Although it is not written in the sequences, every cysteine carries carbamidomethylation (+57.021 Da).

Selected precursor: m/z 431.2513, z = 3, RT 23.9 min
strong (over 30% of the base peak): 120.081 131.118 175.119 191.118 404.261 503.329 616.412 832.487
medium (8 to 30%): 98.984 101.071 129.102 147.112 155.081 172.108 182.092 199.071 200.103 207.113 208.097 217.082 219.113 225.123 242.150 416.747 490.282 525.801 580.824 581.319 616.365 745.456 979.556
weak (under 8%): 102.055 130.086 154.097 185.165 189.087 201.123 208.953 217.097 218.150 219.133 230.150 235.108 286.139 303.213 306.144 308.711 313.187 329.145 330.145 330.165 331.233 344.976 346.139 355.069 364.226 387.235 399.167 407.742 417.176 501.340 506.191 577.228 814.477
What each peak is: 175.12 = y1 +R, 303.21 = y2 +K, 404.26 = y3 +T, 503.33 = y4 +V, 616.41 = y5 +L, 308.71 = y5++, 745.46 = y6 +E, 832.49 = y7 +S, 416.75 = y7++, 979.56 = y8 +F, 490.28 = y8++, 525.80 = y9++ +A, 242.15 = b2 +IQ, 313.19 = b3 +A, 387.24 = y3-NH3, 364.23 = y6-H2O++, 814.48 = y7-H2O, 407.74 = y7-H2O++, 580.82 = y10-H2O++, 581.32 = y10-NH3++, 225.12 = b2-NH3, 172.11 = int(QA-CO), 189.09 = int(SE-CO), 191.12 = int(AF-CO), 199.07 = int(SE-H2O), 200.10 = int(QA), 201.12 = int(VT), 207.11 = int(FS-CO), 217.08 = int(SE), 217.10 = int(FS-H2O), 219.11 = int(AF), 230.15 = int(TK), 235.11 = int(FS), 306.14 = int(AFS), 330.17 = int(SEL), 101.07 = Q immonium, 102.06 = E immonium, 120.08 = F immonium
Putative IDs:
1) IQAFSELVTKR [0.99]
PTMs: none | Molecular formula: C58H98N16O17 | Matched intensity: 75% | Bonds covered: 9 of 10 | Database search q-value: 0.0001 | From protein: HAD hydrolase, family IA, variant 1 (gph_1, C7G901) | Residues: 197-207 | Taxon: Roseburia intestinalis | Observed mass: 1290.732 Da | Residues whose order the peaks leave open: I1-Q2
Probable co-eluting peptide: M(ox)TQEAVDGILAK [z=3] - 147.11 = y1, 218.15 = y2, 331.23 = y3, 501.34 = y5, 506.19 = b4, 577.23 = b5, 616.37 = y6

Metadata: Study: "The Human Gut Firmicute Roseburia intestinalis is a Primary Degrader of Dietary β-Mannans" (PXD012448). The origin of the sample is Roseburia intestinalis L1-82. Conditions of this sample: strain: L1-82; genome: PRJNA30005; medium: YCFA with 0.5% glucose; time: mid-exponential phase. The protease here was trypsin. Acquisition: HCD on Q Exactive.